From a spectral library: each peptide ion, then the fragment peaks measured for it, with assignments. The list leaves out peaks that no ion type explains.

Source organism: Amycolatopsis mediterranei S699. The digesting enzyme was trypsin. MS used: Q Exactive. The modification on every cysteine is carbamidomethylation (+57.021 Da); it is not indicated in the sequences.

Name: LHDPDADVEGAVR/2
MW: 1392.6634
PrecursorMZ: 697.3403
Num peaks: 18
110.07 15 imm H
175.12 6 y(1)
223.15 16 a(2)
251.15 80 b(2)
253.09 27 int. HD
284.12 3 int. PDA
348.17 8 b(3)-H2O
366.18 58 b(3)
399.15 1 int. DPDA
402.25 8 y(4)
531.29 3 y(5)
630.36 14 y(6)
640.80 14 y(12)++
745.38 4 y(7)
816.42 17 y(8)
931.45 5 y(9)
1028.50 100 y(10)
1143.53 48 y(11)
Confidence in the match: very strong

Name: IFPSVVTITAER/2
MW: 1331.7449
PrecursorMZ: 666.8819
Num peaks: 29
102.05 3 imm E
120.08 55 imm F
157.10 15 int. PS-CO
167.08 19 int. PS-H2O
169.10 2 int. SV-H2O
175.12 18 y(1)
185.09 35 int. PS
187.11 2 int. SV
197.13 3 int. TI-H2O
201.12 8 int. VT
215.14 9 int. TI
233.16 52 a(2)
261.16 17 b(2)
266.15 33 int. PSV-H2O
284.16 46 int. PSV
375.20 5 y(3)
383.23 16 int. PSVV
476.25 21 y(4)
484.28 3 int. PSVVT
527.80 4 y(10)-H2O++
536.80 39 y(10)++
589.33 24 y(5)
610.33 3 y(11)++
690.38 88 y(6)
789.45 90 y(7)
888.51 41 y(8)
975.54 55 y(9)
1054.59 3 y(10)-H2O
1072.60 100 y(10)
Confidence in the match: very strong

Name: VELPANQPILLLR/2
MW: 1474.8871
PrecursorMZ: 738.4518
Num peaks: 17
141.10 10 int. PA-CO
169.10 11 int. PA
175.12 17 y(1)
201.12 25 a(2)
229.12 100 b(2)
283.14 18 int. PAN
342.20 5 b(3)
401.28 8 y(3)
411.20 21 int. PANQ
559.34 8 y(10)-NH3++
567.85 50 y(10)++
724.51 80 y(6)
852.57 15 y(7)
966.60 34 y(8)
1037.65 8 y(9)
1134.70 87 y(10)
1247.80 6 y(11)
Confidence in the match: very strong

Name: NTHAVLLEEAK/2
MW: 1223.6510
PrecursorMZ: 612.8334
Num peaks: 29
86.10 75 imm L/I
102.06 23 imm E
110.07 75 imm H
129.10 48 y(1)-H2O
130.09 30 y(1)-NH3
147.11 43 y(1)
188.10 14 a(2)
200.14 8 y(2)-H2O
209.10 27 int. HA
218.15 74 y(2)
243.14 9 int. LE
329.18 7 y(3)-H2O
335.15 13 b(3)-H2O
347.19 10 y(3)
353.16 40 b(3)
421.26 9 int. HAVL
424.19 41 b(4)
476.23 14 y(4)
505.29 90 y(9)++
523.26 32 b(5)
555.81 10 y(10)++
589.31 10 y(5)
604.32 14 parent-NH3++
636.35 13 b(6)
702.40 44 y(6)
801.47 57 y(7)
872.51 100 y(8)
878.47 13 b(8)
1009.56 26 y(9)
Confidence in the match: very strong

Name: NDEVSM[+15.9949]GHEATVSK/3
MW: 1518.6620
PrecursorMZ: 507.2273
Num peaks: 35
110.07 6 imm H
129.10 84 y(1)-H2O
130.09 15 y(1)-NH3
147.11 40 y(1)
183.11 6 int. TV-H2O
187.11 4 int. VS
201.12 8 int. TV
202.08 25 a(2)
212.07 4 b(2)-H2O
213.05 18 b(2)-NH3
216.13 18 y(2)-H2O
230.08 37 b(2)
234.14 53 y(2)
245.08 13 int. DE
292.10 4 int. SM[+15.9949]G
333.21 7 y(3)
342.09 8 b(3)-NH3
359.12 21 b(3)
386.20 4 y(7)++
414.71 11 y(8)++
434.26 4 y(4)
456.23 7 y(9)-CH4SO++
488.23 21 y(9)++
499.75 41 y(10)-CH4SO++
505.29 7 y(5)
522.74 11 y(10)-H2O++
531.75 100 y(10)++
549.28 22 y(11)-CH4SO++
581.28 39 y(11)++
634.34 19 y(6)
636.80 23 y(12)-H2O++
703.31 6 y(13)++
771.40 13 y(7)
828.42 31 y(8)
1062.48 8 y(10)
Confidence in the match: very strong